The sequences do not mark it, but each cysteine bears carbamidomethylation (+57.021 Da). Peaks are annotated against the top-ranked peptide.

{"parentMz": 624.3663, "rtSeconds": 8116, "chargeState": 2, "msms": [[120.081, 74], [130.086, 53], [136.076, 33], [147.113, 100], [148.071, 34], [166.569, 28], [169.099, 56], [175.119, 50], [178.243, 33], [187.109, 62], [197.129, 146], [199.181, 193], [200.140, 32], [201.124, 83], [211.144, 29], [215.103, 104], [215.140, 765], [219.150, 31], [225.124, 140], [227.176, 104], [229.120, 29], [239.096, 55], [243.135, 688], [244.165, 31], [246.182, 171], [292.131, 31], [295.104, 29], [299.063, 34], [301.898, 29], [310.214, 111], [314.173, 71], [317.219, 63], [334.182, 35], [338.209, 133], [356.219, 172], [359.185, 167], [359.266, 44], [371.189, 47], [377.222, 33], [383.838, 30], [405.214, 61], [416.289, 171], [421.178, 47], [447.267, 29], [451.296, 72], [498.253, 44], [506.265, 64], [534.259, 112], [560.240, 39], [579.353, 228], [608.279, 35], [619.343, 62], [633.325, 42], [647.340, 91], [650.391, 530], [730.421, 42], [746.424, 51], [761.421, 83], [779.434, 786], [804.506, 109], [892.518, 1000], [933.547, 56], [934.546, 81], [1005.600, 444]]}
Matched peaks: 147.113 (y1 +K), 246.182 (y2 +V), 359.266 (y3 +I), 416.289 (y4 +G), 579.353 (y5 +Y), 650.391 (y6 +A), 779.434 (y7 +E), 892.518 (y8 +L), 1005.600 (y9 +I), 243.135 (b2 +EL), 356.219 (b3 +I), 130.086 (y1-NH3), 761.421 (y7-H2O), 225.124 (b2-H2O), 338.209 (b3-H2O), 451.296 (b4-H2O), 215.140 (a2), 199.181 (int(LI-CO)), 227.176 (int(LI)), 292.131 (int(AYG)), 314.173 (int(LEA)), 405.214 (int(AYGI)), 136.076 (imm Y)
Sequence: ELILEAYGIVK
Reliability: 99%
Could also be: none
Elemental formula: C59H98N12O17
Precursor error: +0.6 ppm
Share of listed intensity explained: 72%
Cleavages seen: 9 of 10
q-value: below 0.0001
Species: Caenorhabditis elegans

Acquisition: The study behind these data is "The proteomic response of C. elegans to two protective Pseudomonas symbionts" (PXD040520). Origin (species): Caenorhabditis elegans. Conditions of this sample: material: whole body; genotype: wild type; treatment: Pseudomonas lurida MYb11; time: 12 h post L4 (young adult); medium: peptone-free medium plates. Digestion protease: trypsin. Fragment spectra were generated by HCD and measured on Orbitrap Fusion Lumos.